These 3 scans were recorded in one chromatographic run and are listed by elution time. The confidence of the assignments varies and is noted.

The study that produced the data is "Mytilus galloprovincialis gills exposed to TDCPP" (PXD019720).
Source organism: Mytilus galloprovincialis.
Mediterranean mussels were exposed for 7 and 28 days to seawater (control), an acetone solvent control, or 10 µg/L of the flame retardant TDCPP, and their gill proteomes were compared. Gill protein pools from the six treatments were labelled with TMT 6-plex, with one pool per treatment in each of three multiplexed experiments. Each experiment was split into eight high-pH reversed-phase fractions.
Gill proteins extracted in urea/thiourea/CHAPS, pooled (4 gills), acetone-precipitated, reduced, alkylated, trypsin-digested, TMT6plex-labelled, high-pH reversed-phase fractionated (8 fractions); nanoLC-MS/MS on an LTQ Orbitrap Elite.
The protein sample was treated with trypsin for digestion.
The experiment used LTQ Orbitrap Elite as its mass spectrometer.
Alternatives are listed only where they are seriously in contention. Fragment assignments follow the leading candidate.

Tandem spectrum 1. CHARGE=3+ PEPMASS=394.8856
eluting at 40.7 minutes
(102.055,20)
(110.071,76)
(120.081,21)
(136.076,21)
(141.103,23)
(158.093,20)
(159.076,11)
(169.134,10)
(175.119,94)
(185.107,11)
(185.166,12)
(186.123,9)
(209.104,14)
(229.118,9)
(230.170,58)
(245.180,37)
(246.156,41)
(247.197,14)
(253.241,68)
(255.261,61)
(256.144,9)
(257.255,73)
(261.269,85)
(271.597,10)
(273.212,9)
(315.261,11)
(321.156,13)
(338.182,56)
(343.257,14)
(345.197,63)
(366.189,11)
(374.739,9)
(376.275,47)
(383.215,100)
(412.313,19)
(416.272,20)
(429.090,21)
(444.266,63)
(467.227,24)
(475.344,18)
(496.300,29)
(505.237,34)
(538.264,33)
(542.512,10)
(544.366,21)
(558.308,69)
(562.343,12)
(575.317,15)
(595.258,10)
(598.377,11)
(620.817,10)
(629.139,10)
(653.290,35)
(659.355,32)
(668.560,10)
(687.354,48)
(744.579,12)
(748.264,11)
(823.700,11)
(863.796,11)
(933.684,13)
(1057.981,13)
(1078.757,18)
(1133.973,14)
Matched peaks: imm(E) 102.055 | imm(H) 110.071 | y1-NH3 158.093 | y1 175.119 | cleaved tag 230.170 | y2 246.156 | b1 345.197 | y3-NH3 366.189 | y3 383.215 | a2 416.272 | b2 444.266 | y4 496.300 | b3 558.308 | a4 659.355 | b4 687.354
First choice: [+229.1629]-DVNEIHAR (prob. 0.98)
PTMs: a TMT 6/10/11-plex tag on the N-terminus
Share of listed intensity explained: 41%
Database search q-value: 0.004
Stretches of unproven order: none

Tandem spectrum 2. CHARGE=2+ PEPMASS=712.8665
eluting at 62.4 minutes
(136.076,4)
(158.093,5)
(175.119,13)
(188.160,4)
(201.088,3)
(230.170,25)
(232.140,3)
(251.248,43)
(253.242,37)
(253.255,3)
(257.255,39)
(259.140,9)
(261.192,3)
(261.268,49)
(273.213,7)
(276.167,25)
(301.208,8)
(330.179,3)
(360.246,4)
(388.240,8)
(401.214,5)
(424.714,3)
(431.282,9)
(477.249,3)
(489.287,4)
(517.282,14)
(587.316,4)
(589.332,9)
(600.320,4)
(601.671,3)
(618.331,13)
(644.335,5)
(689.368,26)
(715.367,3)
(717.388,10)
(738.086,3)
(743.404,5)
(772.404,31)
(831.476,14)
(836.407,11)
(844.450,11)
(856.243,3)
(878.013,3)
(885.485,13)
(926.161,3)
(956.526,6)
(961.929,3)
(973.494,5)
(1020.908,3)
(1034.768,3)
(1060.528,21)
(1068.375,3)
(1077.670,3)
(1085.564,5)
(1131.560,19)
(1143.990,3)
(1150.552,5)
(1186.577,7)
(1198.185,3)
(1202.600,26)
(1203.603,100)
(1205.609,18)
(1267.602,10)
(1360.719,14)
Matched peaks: y1-NH3 158.093 | y1 175.119 | cleaved tag 230.170 | y2-NH3 259.140 | a1 273.213 | y2 276.167 | b1 301.208 | a2 360.246 | b2 388.240 | a3 489.287 | b3 517.282 | y5 589.332 | b4-H2O 600.320 | b4 618.331 | b5 689.368 | y7-CH4SO 743.404 | b6-CH4SO 772.404 | b6 836.407 | y8-CH4SO 844.450 | b7-CH4SO 885.485 | b8-CH4SO 956.526 | y9-CH4SO 973.494 | y10-CH4SO 1060.528 | b9-CH4SO 1085.564 | b9-H2O 1131.560
First choice: [+229.1629]-ASETAM[+15.9949]IAETR (prob. 0.95)
PTMs: a TMT 6/10/11-plex tag on the N-terminus and oxidation on M6
Share of listed intensity explained: 39%
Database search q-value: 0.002
Stretches of unproven order: I7-E9

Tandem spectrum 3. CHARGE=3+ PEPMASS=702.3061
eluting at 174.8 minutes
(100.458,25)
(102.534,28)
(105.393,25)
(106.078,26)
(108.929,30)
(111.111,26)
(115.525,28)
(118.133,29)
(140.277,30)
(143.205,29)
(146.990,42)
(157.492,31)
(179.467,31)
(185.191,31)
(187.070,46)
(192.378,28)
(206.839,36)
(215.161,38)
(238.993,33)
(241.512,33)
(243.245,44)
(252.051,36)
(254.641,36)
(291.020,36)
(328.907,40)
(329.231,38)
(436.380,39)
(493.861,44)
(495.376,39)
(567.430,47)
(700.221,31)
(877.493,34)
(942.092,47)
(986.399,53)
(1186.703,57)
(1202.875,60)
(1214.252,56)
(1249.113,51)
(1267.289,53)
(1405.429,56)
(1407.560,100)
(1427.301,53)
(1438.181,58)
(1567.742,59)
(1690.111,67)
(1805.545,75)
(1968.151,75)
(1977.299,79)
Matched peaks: none
First choice: no peptide assigned